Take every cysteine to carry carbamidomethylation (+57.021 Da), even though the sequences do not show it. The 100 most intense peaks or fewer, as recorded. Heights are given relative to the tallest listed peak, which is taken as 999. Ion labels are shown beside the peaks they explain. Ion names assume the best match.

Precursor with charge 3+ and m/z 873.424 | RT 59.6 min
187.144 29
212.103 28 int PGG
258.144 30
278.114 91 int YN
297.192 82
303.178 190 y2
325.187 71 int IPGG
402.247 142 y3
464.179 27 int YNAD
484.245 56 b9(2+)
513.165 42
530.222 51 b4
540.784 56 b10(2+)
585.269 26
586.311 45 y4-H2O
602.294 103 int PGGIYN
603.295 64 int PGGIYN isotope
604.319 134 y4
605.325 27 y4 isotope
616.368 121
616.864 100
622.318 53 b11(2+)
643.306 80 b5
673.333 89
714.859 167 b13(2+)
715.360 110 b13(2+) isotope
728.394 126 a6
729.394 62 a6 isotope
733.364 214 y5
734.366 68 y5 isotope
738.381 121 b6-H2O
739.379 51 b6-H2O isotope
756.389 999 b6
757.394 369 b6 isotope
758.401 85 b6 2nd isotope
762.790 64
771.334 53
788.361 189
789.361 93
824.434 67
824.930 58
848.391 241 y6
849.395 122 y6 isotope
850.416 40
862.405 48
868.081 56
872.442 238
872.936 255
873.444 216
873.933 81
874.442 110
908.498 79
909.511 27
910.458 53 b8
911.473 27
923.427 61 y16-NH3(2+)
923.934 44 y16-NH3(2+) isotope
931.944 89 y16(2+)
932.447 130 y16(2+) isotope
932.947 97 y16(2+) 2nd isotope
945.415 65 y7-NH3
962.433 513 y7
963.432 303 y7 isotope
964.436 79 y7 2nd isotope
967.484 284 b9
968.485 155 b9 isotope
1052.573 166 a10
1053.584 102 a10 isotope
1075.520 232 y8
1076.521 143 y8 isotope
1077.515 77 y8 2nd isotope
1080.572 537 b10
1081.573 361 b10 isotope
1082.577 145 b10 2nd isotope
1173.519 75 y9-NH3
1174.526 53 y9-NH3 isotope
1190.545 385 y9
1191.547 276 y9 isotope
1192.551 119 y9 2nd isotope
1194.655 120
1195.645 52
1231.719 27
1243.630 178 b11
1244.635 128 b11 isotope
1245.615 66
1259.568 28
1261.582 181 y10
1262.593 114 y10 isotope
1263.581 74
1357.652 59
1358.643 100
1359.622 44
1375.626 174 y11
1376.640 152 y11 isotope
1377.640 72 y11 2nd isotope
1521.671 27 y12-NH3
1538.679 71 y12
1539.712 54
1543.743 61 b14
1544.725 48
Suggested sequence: EEDRIIPGGIYNADLNDEW[+15.9949]VQR - 90%
Elemental formula: C113H172N32O40
Calculated mass: 2617.2409 Da
Backbone bonds with an ion: 16 of 21
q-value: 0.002
Precursor neutral mass: 2617.250 Da
Order not fixed by the main ion series: E1-R4, P7-G8, Q21-R22

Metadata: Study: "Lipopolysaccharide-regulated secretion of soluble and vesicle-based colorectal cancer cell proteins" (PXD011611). Organism: Homo sapiens. Recorded for this sample: health: colorectal cancer. Proteolysis: trypsin. Acquisition details: instrument Q Exactive, fragmentation HCD.